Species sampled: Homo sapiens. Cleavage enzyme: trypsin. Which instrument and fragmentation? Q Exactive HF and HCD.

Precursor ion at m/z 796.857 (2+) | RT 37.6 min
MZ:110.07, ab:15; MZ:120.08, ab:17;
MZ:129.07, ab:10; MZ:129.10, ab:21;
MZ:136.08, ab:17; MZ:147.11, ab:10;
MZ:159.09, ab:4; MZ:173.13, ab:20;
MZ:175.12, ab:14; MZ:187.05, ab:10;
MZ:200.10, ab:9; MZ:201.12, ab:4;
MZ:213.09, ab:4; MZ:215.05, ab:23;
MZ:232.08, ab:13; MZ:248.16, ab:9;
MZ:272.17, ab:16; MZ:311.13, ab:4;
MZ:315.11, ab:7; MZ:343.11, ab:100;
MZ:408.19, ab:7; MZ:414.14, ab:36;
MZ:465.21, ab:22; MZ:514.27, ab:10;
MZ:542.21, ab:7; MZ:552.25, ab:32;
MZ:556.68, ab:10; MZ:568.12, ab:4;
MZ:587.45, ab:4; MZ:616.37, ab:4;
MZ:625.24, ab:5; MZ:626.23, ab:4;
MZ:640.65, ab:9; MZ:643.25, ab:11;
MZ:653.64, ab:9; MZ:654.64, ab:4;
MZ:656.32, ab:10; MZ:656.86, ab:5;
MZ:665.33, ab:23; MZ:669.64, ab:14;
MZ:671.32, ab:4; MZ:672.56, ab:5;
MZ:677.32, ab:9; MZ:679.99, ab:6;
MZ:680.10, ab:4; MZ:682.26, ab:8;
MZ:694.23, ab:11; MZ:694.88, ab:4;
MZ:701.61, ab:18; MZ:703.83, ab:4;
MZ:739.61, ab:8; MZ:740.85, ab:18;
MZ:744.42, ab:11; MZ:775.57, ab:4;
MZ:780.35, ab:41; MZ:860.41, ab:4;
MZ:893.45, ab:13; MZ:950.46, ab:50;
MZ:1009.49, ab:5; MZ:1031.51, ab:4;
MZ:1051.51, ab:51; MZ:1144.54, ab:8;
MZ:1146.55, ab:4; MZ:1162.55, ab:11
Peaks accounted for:
| m/z | ion |
|---|---|
| 129.10 | y1-H2O |
| 147.11 | y1 |
| 173.13 | int. LS-CO |
| 187.05 | a2 |
| 200.10 | int. AQ |
| 201.12 | int. LS |
| 215.05 | b2 |
| 248.16 | y2 |
| 315.11 | a3 |
| 343.11 | b3 |
| 408.19 | y3 |
| 414.14 | b4 |
| 465.21 | y4 |
| 542.21 | b5 |
| 552.25 | y5 |
| 625.24 | b6-H2O |
| 626.23 | b6-NH3 |
| 643.25 | b6 |
| 665.33 | y6 |
| 682.26 | b7-H2O |
| 780.35 | y7 |
| 893.45 | y8 |
| 950.46 | y9 |
| 1051.51 | y10 |
| 1162.55 | y11-NH3 |
Interpretation: C[Pyro-carbamidomethyl]AQAQTGIDLSGC[Carbamidomethyl]TK
Estimated confidence: 0.75
Precursor neutral mass: 1591.699 Da